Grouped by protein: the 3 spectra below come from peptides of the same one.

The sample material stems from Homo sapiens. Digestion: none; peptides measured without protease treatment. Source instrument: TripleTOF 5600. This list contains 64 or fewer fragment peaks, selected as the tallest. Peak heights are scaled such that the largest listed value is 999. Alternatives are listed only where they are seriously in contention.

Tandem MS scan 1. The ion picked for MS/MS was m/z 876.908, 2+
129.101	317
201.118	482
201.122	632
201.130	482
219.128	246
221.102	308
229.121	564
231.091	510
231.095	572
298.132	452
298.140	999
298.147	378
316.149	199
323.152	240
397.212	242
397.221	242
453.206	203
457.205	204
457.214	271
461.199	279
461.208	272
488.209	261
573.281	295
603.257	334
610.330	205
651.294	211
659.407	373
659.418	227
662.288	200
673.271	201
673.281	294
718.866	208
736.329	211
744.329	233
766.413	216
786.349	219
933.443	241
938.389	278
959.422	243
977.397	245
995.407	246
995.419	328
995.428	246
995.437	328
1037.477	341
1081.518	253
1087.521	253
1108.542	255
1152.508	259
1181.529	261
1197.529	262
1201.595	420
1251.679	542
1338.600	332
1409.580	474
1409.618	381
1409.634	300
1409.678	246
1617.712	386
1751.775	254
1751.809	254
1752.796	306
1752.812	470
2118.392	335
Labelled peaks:
- y2 +PD, 231.10
- y9, 1037.48
- y10 +D, 1152.51
- y11 +W, 1338.60
- b2 +DL, 229.12
- b3 +S, 316.15
- b9, 1087.52
- b12 +QHG, 1409.62
- y7-NH3, 786.35
- b3-H2O, 298.14
- b4-H2O, 397.21
- b10-H2O, 1197.53
- a2, 201.12
- prec, 1752.80
- int(SVWD), 488.21
ID: DLSVWDYAHQHGIPD
Confidence in the match: very high, 99%

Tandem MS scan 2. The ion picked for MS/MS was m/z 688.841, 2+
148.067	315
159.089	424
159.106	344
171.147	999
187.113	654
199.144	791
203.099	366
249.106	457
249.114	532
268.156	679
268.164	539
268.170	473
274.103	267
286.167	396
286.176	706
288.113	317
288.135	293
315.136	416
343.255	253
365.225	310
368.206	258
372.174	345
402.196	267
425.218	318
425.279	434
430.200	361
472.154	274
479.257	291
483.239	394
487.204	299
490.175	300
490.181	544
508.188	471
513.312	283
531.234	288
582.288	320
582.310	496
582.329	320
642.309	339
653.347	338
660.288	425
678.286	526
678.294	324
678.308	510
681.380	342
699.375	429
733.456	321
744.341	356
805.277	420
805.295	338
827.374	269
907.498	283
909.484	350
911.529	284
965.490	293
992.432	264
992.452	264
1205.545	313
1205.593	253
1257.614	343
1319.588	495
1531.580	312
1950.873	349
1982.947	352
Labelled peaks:
- y2 +TE, 249.11
- y5 +SDG, 508.19
- y7 +GI, 678.29
- y10 +AGW, 992.43
- b2 +VV, 199.14
- b3 +S, 286.18
- b7, 699.38
- y5-H2O, 490.18
- y7-H2O, 660.29
- b3-H2O, 268.16
- a2, 171.15
- int(DGT), 274.10
- imm(W), 159.09
ID: VVSVAGWGISDGTE
Confidence in the match: very high, 99%

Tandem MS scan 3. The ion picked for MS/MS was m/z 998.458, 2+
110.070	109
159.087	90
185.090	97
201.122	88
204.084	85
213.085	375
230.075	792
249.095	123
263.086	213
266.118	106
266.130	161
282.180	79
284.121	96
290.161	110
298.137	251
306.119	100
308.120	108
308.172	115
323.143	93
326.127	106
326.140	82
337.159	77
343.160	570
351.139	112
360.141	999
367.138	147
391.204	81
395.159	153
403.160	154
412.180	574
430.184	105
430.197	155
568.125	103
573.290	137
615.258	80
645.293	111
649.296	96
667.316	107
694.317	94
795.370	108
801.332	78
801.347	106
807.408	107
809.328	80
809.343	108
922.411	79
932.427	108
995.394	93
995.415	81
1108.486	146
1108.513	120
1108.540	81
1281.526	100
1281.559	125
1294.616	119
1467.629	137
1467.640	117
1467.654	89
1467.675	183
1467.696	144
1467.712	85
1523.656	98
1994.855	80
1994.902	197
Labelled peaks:
- y2 +DE, 263.09
- y3 +P, 360.14
- y6 +HGI, 667.32
- y7 +Q, 795.37
- y8 +H, 932.43
- y11 +DYA, 1281.56
- y12 +W, 1467.63
- b2 +ND, 230.08
- b3 +L, 343.16
- b4 +S, 430.20
- b13, 1523.66
- y6-H2O, 649.30
- b3-NH3, 326.14
- b4-H2O, 412.18
- int(PD-CO), 185.09
- int(LS), 201.12
- int(PD), 213.09
- int(HQ), 266.13
- int(HGI), 308.17
- int(QHG), 323.14
- int(AHQ), 337.16
- imm(H), 110.07
ID: NDLSVWDYAHQHGIPDE
Confidence in the match: very high, 99%

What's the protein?
Cathepsin Z (CTSZ, Q9UBR2).

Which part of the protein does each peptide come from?
NDLSVWDYAHQHGIPDE (136-152), DLSVWDYAHQHGIPD (137-151), VVSVAGWGISDGTE (242-255).

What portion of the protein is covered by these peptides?
Coverage 10% (31/303 residues).